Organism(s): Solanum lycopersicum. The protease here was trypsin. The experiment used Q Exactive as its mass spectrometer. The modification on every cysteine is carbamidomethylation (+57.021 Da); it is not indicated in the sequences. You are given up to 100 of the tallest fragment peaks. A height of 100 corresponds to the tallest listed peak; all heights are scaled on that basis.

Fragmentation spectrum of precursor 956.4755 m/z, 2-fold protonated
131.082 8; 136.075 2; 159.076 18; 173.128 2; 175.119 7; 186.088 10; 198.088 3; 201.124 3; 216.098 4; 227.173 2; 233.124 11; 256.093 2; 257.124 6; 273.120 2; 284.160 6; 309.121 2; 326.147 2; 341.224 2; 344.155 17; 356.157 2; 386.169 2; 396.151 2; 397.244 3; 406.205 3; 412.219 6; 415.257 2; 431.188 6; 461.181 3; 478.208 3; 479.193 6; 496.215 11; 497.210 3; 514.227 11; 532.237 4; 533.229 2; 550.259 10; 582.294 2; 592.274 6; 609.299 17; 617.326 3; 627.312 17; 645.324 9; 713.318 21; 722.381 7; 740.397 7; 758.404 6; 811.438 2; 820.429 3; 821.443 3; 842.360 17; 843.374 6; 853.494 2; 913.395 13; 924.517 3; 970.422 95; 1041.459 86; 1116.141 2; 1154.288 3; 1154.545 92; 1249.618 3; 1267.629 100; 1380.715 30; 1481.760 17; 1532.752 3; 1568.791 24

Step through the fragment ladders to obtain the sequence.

Precursor m/z 956.4755, charge 2+, neutral mass 1910.936 Da.

From a start of water plus a proton (19.018), the y ions read from the C-terminal end:
y1 175.119: +156.101 = R
y 406.205: +231.086 = a gap that fits A + C(+57.02) (order open)
y 550.259: +144.054 = a gap that fits G + S (order open)
y 713.318: +163.059 = Y
y 842.360: +129.042 = E
y 913.395: +71.035 = A
y 970.422: +57.027 = G
y 1041.459: +71.037 = A
y 1154.545: +113.086 = L/I
y 1267.629: +113.084 = L/I
y 1380.715: +113.086 = L/I
y 1481.760: +101.045 = T
y 1568.791: +87.031 = S
How far from the last y ion to MH+? 343.15 = an unread stretch

The b ladder begins at 1.007 (a proton) and is read from the N-terminus:
b2 159.076: +158.069 = a gap that fits A + S, or G + T (order open)
b3 216.098: +57.022 = G
b4 344.155: +128.057 = Q
b5 431.188: +87.033 = S
b6 532.237: +101.049 = T
b7 645.324: +113.087 = L/I
b8 758.404: +113.080 = L/I

Partial sequence: {158.069}GQSTLLLAGAEY{144.054}{231.086}R. Each L may be isoleucine.

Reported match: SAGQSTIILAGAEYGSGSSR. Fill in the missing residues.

SA accounts for the 158.069 gap (calc. 158.069).
GS accounts for the 144.054 gap (calc. 144.053).
GSS accounts for the 231.086 gap (calc. 231.086).
The peptide's calculated mass is 1910.933 Da.

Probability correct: 0.99
Labelled peaks: 131.082 [a2]; 136.075 [imm Y]; 159.076 [b2]; 175.119 [y1]; 186.088 [int. GQ]; 198.088 [b3-18]; 216.098 [b3]; 227.173 [int. II]; 257.124 [int. AGQ]; 273.120 [int. GQS]; 326.147 [b4-18]; 344.155 [b4]; 406.205 [y4]; 415.257 [int. STII]; 431.188 [b5]; 514.227 [b6-18]; 532.237 [b6]; 533.229 [y6-17]; 550.259 [y6]; 617.326 [a7]; 627.312 [b7-18]; 645.324 [b7]; 713.318 [y7]; 740.397 [b8-18]; 758.404 [b8]; 842.360 [y8]; 913.395 [y9]; 924.517 [b10-18]; 970.422 [y10]; 1041.459 [y11]; 1154.545 [y12]; 1249.618 [y13-18]; 1267.629 [y13]; 1380.715 [y14]; 1481.760 [y15]; 1568.791 [y16]